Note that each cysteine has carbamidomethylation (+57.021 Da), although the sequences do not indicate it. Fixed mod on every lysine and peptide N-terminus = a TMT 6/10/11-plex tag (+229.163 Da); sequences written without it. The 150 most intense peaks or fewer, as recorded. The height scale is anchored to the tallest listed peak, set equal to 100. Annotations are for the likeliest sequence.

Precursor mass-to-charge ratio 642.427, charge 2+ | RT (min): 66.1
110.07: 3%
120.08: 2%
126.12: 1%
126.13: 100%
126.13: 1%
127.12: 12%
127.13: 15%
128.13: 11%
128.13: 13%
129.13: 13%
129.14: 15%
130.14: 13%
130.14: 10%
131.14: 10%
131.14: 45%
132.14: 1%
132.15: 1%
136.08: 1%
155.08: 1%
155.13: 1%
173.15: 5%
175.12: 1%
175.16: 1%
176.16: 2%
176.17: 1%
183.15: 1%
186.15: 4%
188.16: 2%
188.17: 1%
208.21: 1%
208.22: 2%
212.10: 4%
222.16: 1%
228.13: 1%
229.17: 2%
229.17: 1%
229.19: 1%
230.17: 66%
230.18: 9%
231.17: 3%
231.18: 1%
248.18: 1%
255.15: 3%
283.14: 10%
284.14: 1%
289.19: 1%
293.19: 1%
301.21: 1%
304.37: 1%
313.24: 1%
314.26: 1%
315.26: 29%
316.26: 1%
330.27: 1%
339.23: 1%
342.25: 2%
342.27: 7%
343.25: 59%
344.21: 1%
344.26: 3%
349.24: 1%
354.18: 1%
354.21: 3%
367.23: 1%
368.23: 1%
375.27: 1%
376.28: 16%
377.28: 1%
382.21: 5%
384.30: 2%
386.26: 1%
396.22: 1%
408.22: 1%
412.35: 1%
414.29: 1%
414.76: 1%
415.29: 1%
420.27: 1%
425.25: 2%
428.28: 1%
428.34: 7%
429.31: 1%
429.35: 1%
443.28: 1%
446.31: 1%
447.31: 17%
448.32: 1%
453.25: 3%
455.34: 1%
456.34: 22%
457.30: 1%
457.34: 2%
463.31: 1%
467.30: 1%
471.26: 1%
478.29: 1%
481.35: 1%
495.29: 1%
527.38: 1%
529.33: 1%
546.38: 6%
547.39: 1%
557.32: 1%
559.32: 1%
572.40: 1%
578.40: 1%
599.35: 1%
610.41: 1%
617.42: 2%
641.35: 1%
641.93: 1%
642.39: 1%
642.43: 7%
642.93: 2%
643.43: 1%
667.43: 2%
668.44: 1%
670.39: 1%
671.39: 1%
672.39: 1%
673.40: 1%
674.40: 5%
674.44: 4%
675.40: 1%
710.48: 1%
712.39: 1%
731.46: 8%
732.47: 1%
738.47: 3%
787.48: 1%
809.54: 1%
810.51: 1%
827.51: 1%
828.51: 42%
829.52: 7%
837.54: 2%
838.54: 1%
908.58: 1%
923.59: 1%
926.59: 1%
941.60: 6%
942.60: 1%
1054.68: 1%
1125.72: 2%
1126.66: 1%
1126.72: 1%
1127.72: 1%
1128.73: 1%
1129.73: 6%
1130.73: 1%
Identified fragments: y1 +K (376.28); y3 +GL (546.38); y6 +ANP (828.51); y6(2+) (414.76); y7 +I (941.60); b1 +L (343.25); b2 +I (456.34); b3 +A (527.38); b5 +NP (738.47); b7 +GL (908.58); a1 (315.26); a2 (428.34); a5 (710.48); p(2+) (642.43); PG internal (155.08); NP internal (212.10); ANP internal (283.14); NPGL internal (382.21); IANP internal (396.22); cleaved tag (230.17); reporter (126.12); reporter (126.13); reporter (126.13); reporter (127.12); reporter (127.13); reporter (128.13); reporter (128.13); reporter (129.13); reporter (129.14); reporter (130.14); reporter (130.14); reporter (131.14); reporter (131.14); reporter iso1 (132.14); reporter iso1 (132.15); cleaved tag iso1 (231.17); ANP internal iso1 (284.14); a1 iso1 (316.26); b1 iso1 (344.26); y1 iso1 (377.28); a2 iso1 (429.35); b2 iso1 (457.34); y3 iso1 (547.39); p(2+) iso1 (642.93); p(2+) iso2 (643.43); y6 iso1 (829.52); y7 iso1 (942.60)
Likeliest peptide: LIANPGLK, 0.65; alternatively another sequence or form, 0.35
Precursor neutral mass: 1282.839 Da

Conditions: Species of origin: Homo sapiens. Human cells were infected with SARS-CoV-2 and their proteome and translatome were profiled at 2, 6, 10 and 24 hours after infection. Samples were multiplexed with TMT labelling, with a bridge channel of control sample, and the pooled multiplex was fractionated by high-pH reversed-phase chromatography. Sample conditions: run type: fraction series; material: cells; fraction: 7. Proteolysis: trypsin. The measurements used Q Exactive HF as the mass spectrometer and HCD for fragmentation.